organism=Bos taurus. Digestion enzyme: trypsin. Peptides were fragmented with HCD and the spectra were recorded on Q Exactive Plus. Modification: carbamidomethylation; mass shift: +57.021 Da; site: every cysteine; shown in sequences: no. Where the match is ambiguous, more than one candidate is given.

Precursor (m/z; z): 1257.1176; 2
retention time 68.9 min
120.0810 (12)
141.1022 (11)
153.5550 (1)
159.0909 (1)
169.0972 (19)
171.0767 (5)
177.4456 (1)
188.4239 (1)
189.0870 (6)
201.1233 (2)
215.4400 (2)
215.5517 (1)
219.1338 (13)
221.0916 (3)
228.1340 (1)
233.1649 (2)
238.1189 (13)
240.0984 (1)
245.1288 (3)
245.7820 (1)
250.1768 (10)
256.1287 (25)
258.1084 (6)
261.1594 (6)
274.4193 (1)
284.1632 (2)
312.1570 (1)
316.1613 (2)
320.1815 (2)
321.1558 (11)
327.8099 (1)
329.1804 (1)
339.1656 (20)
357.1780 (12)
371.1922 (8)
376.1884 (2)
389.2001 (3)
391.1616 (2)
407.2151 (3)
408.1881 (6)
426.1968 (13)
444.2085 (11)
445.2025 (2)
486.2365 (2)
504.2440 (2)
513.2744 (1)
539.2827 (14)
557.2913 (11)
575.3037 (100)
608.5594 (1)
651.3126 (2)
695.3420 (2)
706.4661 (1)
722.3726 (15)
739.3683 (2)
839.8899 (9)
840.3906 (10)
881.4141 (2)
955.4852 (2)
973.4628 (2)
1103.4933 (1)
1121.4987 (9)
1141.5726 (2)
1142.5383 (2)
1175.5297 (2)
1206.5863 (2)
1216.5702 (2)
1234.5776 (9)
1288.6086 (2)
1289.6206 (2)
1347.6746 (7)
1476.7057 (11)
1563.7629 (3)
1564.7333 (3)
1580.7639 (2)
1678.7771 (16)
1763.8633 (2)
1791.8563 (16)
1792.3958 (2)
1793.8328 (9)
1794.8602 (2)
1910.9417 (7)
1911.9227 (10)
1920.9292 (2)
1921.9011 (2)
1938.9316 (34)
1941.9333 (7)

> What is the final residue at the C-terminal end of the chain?
L/I, leucine or isoleucine.

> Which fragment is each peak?
219.13,y2
320.18,y3
407.22,y4
575.30,y6
722.37,y7
261.16,b2
376.19,b3
504.24,b4
651.31,b5
1121.50,b9
1234.58,b10
1347.67,b11
1476.71,b12
1563.76,b13
1678.78,b14
839.89,b14 2+
1791.86,b15
1938.93,b16
201.12,y2-H2O
389.20,y4-H2O
557.29,y6-H2O
486.24,b4-H2O
1103.49,b9-H2O
1216.57,b10-H2O
1920.93,b16-H2O
1921.90,b16-NH3
233.16,a2
1206.59,a10
1763.86,a15
1910.94,a16
141.10,int PA-CO
169.10,int PA
171.08,int ST-H2O
189.09,int ST
238.12,int PAS-H2O
245.13,int FP
256.13,int PAS
357.18,int PAST
391.16,int FDQ
444.21,int PASTS
120.08,imm. F
840.39,b14 2+ M+1

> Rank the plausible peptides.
{"LFDQFFGEHLLESDLFPASTSL": 0.99}

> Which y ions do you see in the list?
y2, y3, y4, y6 and y7.

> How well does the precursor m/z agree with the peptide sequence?
Since the calculated m/z is 1257.1154, the error works out to +1.8 ppm.

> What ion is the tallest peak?
m/z 575.3037, ion y6, the last 6 residues (PASTSL), charge 1+.